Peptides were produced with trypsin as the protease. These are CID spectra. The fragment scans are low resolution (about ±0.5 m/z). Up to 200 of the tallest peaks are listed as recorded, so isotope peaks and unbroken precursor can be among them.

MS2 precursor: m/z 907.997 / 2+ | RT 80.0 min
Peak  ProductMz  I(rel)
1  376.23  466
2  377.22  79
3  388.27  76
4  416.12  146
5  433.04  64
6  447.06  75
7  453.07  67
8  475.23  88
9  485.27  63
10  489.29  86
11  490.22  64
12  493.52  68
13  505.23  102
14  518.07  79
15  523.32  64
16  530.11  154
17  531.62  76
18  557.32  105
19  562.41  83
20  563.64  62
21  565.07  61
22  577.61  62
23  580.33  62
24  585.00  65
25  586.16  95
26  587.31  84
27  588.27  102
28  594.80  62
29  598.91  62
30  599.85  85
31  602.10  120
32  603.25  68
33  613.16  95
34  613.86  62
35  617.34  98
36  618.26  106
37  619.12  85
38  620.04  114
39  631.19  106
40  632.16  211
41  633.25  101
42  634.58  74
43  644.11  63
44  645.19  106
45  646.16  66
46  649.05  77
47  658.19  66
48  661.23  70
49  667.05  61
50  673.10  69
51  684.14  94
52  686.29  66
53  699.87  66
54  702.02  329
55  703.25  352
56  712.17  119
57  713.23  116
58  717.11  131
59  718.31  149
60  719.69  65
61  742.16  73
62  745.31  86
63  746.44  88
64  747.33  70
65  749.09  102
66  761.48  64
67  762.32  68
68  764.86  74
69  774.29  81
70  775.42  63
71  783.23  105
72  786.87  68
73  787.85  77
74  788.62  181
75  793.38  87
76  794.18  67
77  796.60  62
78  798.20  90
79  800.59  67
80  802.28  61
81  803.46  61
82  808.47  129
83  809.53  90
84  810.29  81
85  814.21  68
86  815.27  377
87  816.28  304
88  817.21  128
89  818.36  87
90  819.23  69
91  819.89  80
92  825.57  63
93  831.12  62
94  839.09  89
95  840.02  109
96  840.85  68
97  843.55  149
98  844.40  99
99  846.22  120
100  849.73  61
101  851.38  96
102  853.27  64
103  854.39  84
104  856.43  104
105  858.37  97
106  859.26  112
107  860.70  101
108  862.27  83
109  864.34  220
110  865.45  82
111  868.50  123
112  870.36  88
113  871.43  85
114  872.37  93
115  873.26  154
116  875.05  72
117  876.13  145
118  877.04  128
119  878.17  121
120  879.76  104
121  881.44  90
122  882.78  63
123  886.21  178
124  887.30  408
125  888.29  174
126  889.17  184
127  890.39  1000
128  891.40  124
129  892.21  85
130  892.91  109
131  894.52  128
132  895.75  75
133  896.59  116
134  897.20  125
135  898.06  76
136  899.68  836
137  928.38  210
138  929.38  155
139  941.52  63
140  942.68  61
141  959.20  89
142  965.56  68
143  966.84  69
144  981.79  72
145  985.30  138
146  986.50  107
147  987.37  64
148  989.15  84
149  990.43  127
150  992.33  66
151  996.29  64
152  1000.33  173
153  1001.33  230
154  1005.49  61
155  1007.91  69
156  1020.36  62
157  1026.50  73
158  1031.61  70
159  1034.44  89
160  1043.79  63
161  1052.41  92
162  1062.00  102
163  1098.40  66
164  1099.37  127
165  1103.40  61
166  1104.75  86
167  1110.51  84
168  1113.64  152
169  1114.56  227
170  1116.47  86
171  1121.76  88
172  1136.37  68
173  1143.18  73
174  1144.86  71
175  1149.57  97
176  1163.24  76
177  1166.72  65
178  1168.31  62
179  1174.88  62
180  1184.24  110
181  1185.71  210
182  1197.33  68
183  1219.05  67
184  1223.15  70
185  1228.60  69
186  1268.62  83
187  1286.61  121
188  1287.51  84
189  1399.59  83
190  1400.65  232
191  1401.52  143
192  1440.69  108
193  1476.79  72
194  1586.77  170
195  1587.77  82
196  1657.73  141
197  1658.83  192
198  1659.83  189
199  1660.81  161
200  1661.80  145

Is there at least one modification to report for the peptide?
Yes, the peptide carries a TMT 6/10/11-plex tag on the N-terminus.

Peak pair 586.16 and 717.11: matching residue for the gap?
That is a gap of 130.95, so it matches methionine (M) (residue mass 131.04).

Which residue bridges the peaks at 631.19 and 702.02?
The gap comes to 70.83. The residue that fits is alanine (A), residue mass 71.04.

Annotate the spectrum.
m/z 586.16: y4+
m/z 717.11: y5+
m/z 887.30: y7+
m/z 1000.33: y8+
m/z 557.32: y9++
m/z 1399.59: y12+
m/z 416.12: b1+
m/z 530.11: b2+
m/z 631.19: b3+
m/z 702.02: b4+
m/z 815.27: b5+
m/z 928.38: b6+
m/z 1098.40: b8+
m/z 613.16: b3-H2O+
m/z 684.14: b4-H2O+
m/z 798.20: b5-NH3+
m/z 899.68: p-NH3++
m/z 888.29: y7+ M+1
m/z 929.38: b6+ M+1

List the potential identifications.
(tmt)-WNTALIGLMTYFR - 0.99

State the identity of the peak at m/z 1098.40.
m/z: 1098.40 | Ion: b8+ | Description: the first 8 residues (WNTALIGL), charge 1+

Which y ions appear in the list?
y4, y5, y7, y8, y9 and y12.